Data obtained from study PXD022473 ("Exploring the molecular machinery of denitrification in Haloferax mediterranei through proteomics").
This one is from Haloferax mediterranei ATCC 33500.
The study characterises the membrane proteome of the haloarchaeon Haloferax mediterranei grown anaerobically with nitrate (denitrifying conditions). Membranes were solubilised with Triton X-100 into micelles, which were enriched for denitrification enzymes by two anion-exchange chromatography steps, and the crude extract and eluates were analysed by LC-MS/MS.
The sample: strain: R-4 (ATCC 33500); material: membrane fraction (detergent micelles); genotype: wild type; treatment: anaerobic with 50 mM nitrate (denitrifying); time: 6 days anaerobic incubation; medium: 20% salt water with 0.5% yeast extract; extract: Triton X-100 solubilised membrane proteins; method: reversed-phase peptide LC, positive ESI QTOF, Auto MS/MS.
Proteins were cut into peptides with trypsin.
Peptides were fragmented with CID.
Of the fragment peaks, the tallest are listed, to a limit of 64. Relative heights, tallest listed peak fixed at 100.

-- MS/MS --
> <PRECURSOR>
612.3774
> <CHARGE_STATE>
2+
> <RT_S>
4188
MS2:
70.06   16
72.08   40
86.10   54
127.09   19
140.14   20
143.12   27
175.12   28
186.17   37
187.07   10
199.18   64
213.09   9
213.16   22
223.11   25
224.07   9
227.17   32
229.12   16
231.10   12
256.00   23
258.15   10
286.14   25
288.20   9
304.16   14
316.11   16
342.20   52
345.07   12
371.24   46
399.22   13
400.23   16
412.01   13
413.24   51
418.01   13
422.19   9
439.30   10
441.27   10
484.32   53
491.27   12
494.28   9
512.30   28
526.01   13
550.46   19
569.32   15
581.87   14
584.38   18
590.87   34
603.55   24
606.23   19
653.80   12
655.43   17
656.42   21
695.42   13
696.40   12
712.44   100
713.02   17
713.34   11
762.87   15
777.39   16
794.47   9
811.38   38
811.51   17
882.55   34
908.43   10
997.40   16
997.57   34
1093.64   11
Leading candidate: LLDAVGK(+43.01)LPVR
Match confidence: 90%
Not ruled out: none in contention
Mods: carbamylation on K7
Calculated monoisotopic mass: 1222.7398 Da
Backbone bonds with an ion: 8 of 10
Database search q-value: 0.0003
Protein: Cell division protein FtsZ (ftsZ, Q9V2S6)
Location: 205-215
Protein's organism: Haloferax mediterranei
Stretches of unproven order: P9-V10
Peak identities:
712.44,y6
199.18,a2
86.10,immonium L/I
484.32,y4
342.20,b3
413.24,b4
371.24,y3
72.08,immonium V
997.57,y9
882.55,y8
227.17,b2
175.12,y1
512.30,b5
286.14,int DAV
811.51,y7
655.43,y5
70.06,immonium P
569.32,b6
695.42,y6-NH3
1093.64,y10-NH3
187.07,int DA
794.47,y7-NH3